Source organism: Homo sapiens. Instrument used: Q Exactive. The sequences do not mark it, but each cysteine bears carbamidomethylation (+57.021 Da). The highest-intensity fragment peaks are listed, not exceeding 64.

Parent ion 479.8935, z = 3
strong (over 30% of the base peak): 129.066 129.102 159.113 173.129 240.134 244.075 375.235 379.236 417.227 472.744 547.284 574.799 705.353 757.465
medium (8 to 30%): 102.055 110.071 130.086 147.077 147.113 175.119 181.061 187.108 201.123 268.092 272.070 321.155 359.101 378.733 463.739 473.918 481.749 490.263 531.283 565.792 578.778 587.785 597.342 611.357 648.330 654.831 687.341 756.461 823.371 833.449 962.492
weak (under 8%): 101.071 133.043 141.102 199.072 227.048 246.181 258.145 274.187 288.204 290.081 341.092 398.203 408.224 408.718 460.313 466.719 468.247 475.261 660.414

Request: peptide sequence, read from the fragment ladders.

The 3+ precursor at m/z 479.8935 corresponds to a neutral mass of 1436.659 Da.

Take water plus a proton (19.018) as the start and read the y series from the C-terminus:
y1 175.119: +156.101 = R
y2 288.204: +113.085 = L/I
y3 375.235: +87.031 = S
y4 490.263: +115.028 = D
y5 547.284: +57.021 = G
y6 648.330: +101.046 = T
y7 705.353: +57.023 = G
y8 833.449: +128.096 = K
y9 962.492: +129.043 = E
From the last y ion up to MH+: 475.17 = a gap, left open

These singly charged ions give only part of the sequence: <gap 475.17>EKGTGDSLR. Read L as L or I.

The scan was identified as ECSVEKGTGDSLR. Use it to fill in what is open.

475.17: EC[+57.0215]SV, 475.174 by calculation
Calculated mass 1436.657 Da; observed 1436.659 Da.

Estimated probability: 0.99
What each peak is: y1 = 175.119; y2 = 288.204; y3 = 375.235; y4 = 490.263; y5 = 547.284; y6 = 648.330; y7 = 705.353; y8 = 833.449; y8^2 = 417.227; y9 = 962.492; y9^2 = 481.749; y10^2 = 531.283; y11^2 = 574.799; b2 = 290.081; y7-18 = 687.341; y8-18^2 = 408.224; y8-17^2 = 408.718; y9-18^2 = 472.744; y11-18^2 = 565.792; b2-18 = 272.070; b3-18 = 359.101; a1 = 102.055; immonium C(cam) = 133.043